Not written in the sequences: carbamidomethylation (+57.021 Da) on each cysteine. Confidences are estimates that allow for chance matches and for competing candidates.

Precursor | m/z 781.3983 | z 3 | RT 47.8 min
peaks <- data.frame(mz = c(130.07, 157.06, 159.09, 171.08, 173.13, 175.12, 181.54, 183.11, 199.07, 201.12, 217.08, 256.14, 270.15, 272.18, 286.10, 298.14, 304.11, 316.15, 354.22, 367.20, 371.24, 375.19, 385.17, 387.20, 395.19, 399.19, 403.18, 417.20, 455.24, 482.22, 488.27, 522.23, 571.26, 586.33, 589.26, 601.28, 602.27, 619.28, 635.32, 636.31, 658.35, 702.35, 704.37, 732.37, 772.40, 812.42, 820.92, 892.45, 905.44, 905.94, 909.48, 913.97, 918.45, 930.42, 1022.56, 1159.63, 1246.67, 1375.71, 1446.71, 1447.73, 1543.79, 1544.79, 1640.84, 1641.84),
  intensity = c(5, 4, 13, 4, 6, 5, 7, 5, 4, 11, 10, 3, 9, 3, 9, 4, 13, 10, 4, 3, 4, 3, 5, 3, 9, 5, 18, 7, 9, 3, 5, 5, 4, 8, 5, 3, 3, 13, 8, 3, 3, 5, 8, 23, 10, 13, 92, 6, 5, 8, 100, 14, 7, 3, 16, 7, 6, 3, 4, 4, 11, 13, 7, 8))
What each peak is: 909.48 y8; 820.92 y15^2; 403.18 internal-SSEV; 1022.56 y9; 913.97 y16^2; 159.09 immonium W; 619.28 internal-PPAESH; 304.11 internal-SSE; 812.42 y7; 1544.79 y14+i; 1543.79 y14; 201.12 b2; 217.08 internal-SE; 772.40 y14^2; 316.15 internal-SEV; 455.24 y8^2; 286.10 internal-SSE-18; 270.15 b3-18; 395.19 internal-PPAE; 586.33 y5; 635.32 internal-PAESHL; 1641.84 y15+i; 905.94 y16-17^2+i; 417.20 b4; 1159.63 y10; 1640.84 y15; 892.45 y8-17; 173.13 a2; 1246.67 y11; 399.19 b4-18; 385.17 internal-PAES; 175.12 y1; 522.23 internal-PAESH; 702.35 b6; 183.11 b2-18; 905.44 y16-17^2; 371.24 y3; 354.22 y3-17; 199.07 internal-SE-18; 298.14 internal-PAE; 482.22 internal-PPAES; 1375.71 y12
Peptide: ISSEVWPPAESHLPPESQPVR
Chance of being right: 99%
PTMs: none
Calculated monoisotopic mass: 2341.1703 Da
Precursor error: +1.2 ppm
Share of listed intensity explained: 83%
Backbone bonds with an ion: 14 of 20
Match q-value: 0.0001
Taxon: Mus musculus
Residues the ladder does not order: I1-S2, S3-E4, P8-A9, P15-E16, S17-Q18, P19-V20

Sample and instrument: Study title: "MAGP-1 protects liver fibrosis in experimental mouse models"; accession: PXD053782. The sample comes from Mus musculus. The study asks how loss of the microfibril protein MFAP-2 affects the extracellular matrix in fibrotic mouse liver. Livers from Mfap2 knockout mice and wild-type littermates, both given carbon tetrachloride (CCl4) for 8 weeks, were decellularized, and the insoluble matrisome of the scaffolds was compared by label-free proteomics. The sample: material: liver extracellular matrix scaffold; genotype: wild type (Mfap2+/+ littermate); treatment: carbon tetrachloride (CCl4) injection; time: 8 weeks of CCl4; extract: decellularized insoluble matrix, in-solution digest. Digestion was done with trypsin. Run on LTQ Orbitrap Elite, fragmented with HCD.